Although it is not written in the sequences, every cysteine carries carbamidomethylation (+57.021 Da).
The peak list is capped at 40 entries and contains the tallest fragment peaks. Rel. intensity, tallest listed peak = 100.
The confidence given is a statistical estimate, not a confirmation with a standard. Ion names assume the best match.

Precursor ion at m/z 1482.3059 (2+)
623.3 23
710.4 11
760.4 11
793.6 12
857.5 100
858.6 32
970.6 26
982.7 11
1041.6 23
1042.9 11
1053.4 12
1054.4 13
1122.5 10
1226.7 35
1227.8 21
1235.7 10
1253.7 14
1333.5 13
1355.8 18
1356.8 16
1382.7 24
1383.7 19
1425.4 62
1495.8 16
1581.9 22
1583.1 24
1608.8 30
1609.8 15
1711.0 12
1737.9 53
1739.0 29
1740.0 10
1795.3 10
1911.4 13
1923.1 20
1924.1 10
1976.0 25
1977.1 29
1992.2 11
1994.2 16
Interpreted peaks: {"y9": 857.5, "b18": 1737.9, "y13": 1226.7, "y9 iso1": 858.6, "b17": 1608.8, "b18 iso1": 1739.0, "b21-H2O iso1": 1977.1, "y10": 970.6, "b21-H2O": 1976.0, "b15": 1382.7, "y11": 1041.6, "b6": 623.3, "y16": 1581.9, "y13 iso1": 1227.8, "b20": 1923.1, "b15 iso1": 1383.7, "y14": 1355.8, "y14 iso1": 1356.8, "b16": 1495.8, "b21": 1994.2, "b17 iso1": 1609.8, "b14": 1253.7, "b12": 1053.4, "y17": 1711.0, "b7": 710.4, "y8": 760.4, "b13-H2O": 1122.5, "b20 iso1": 1924.1, "b14-H2O": 1235.7}
Best match: DALSHVSTGGGASLELLEGKALPGVVALSSK (prob. 90%)
Matched intensity: 78% | Bonds covered: 12 of 30 | Neutral mass: 2962.597 Da

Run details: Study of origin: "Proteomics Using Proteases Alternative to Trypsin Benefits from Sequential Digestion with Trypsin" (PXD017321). The biological source of the sample is Schizosaccharomyces pombe OY26. Sample conditions: strain: oy26; material: whole cell lysate; extract: in-gel digest with AspN. The peptides come from proteins digested with Asp-N. These are CID spectra acquired on LTQ Orbitrap Elite. Fragment masses are of low resolution, good to about 0.5 m/z.